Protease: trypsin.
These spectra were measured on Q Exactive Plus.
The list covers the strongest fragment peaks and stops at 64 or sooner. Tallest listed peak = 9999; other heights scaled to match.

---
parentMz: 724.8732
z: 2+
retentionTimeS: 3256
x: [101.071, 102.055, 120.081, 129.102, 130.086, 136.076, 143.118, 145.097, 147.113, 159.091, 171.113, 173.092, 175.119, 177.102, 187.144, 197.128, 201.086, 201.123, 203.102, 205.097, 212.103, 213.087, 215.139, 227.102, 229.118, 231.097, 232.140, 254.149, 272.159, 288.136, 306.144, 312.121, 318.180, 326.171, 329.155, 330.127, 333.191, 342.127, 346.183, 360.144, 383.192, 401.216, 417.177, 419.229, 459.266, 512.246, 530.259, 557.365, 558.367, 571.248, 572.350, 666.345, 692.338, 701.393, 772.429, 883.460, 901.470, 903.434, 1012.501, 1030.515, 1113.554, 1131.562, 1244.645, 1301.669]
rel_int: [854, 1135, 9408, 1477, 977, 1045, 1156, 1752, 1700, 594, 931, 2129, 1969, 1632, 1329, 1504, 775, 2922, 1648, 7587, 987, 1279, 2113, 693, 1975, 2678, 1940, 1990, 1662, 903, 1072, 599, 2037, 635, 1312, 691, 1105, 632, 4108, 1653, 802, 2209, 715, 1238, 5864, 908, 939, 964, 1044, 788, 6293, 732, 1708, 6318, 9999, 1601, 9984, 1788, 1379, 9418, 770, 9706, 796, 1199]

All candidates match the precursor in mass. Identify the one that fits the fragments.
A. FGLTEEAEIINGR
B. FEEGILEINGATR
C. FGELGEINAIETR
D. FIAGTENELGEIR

A fits best. In terms of matched b and y ions, the counts are 15 for A, 2 for B, 4 for C and 2 for D.

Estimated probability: 99%
Marked peaks: 102.055 -> E immonium, 120.081 -> F immonium, 143.118 -> int. GL-CO, 171.113 -> int. GL, 173.092 -> int. EA-CO, 175.119 -> y1+, 177.102 -> a2+, 187.144 -> int. LT-CO, 197.128 -> int. LT-H2O, 201.086 -> int. EA, 203.102 -> int. TE-CO, 205.097 -> b2+, 213.087 -> int. TE-H2O, 215.139 -> int. LT, 231.097 -> int. TE, 232.140 -> y2+, 254.149 -> int. GLT-H2O, 272.159 -> int. GLT, 312.121 -> int. EEA-H2O, 318.180 -> b3+, 329.155 -> y3-NH3+, 330.127 -> int. EEA, 346.183 -> y3+, 401.216 -> b4-H2O+, 419.229 -> b4+, 459.266 -> y4+, 530.259 -> b5-H2O+, 572.350 -> y5+, 701.393 -> y6+, 772.429 -> y7+, 883.460 -> y8-H2O+, 901.470 -> y8+, 1012.501 -> y9-H2O+, 1030.515 -> y9+, 1113.554 -> y10-H2O+, 1131.562 -> y10+, 1244.645 -> y11+, 1301.669 -> y12+